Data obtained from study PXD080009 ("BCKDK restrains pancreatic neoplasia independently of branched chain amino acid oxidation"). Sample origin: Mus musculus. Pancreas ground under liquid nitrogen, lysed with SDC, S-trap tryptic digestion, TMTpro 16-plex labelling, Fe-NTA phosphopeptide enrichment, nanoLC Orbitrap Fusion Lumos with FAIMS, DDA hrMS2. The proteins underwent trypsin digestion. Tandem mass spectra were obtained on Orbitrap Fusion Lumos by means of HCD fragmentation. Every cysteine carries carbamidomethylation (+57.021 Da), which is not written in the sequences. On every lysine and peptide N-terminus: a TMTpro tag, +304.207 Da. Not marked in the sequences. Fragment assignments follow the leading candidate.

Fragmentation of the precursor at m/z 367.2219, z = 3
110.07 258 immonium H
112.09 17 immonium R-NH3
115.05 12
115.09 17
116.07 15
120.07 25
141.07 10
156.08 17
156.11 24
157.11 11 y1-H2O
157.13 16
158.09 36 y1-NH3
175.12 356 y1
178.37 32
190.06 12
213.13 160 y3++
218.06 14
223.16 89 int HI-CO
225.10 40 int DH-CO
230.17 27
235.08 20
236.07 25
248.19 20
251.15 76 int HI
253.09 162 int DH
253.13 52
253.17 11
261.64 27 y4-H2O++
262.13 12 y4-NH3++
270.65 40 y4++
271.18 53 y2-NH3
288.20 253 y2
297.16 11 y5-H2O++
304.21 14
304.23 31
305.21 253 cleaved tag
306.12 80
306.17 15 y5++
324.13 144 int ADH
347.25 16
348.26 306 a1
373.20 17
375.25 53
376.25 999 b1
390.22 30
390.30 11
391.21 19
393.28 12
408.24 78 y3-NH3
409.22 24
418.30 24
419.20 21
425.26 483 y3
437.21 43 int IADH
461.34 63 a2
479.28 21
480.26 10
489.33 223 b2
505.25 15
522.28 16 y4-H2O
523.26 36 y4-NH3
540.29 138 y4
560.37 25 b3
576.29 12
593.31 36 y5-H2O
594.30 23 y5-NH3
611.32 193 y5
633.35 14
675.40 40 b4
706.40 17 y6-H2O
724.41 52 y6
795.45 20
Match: AIADHIR, 0.99
Modified residues: only the fixed ones
Formula: C42[13C]7H83N13[15N]2O13
Calculated monoisotopic mass: 1098.6470 Da
Precursor mass error: -2.9 ppm
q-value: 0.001
Source protein: Malate dehydrogenase, cytoplasmic (Mdh1, P14152)
Location: 249-255
Organism: Mus musculus
Order not shown by the fragments: none